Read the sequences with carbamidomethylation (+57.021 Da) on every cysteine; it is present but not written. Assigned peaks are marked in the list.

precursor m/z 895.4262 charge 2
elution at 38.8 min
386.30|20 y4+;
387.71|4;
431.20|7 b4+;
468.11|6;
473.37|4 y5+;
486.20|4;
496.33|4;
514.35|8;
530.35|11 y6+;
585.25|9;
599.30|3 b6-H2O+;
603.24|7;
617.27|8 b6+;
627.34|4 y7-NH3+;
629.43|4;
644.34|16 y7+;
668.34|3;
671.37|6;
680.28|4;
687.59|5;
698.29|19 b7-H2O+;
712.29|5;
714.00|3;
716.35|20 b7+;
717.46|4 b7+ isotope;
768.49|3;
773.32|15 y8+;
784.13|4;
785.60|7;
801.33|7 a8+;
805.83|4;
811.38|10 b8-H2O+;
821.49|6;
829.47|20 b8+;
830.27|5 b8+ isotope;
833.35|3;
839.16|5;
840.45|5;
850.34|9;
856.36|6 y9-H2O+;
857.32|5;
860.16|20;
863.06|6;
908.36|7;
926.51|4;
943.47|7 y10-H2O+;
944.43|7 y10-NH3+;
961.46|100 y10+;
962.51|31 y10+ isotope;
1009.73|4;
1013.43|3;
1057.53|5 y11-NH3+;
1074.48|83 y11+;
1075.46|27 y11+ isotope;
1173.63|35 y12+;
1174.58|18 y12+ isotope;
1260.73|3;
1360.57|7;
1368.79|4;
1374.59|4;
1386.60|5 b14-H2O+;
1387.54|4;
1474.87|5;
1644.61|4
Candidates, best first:
1. ISDDGEVLSTENGSPAAK	0.99
Chemical formula: C73H120N20O32
Precursor mass error: +0.1 ppm
Explained intensity: 72%
From protein: C3H1-type domain-containing protein (TCDM_00692, V5DT45)
Residues: 57-74
Protein's organism: Trypanosoma cruzi
Observed mass: 1788.838 Da

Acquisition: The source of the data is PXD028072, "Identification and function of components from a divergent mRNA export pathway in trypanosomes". Organism of origin: Trypanosoma cruzi Dm28c. Recorded for this sample: strain: Dm28c; treatment: pull-down bait TcSub2. Digestion enzyme: trypsin. The experiment used LTQ Orbitrap XL ETD as its mass spectrometer. MS2 resolution: low (0.5 m/z tolerance).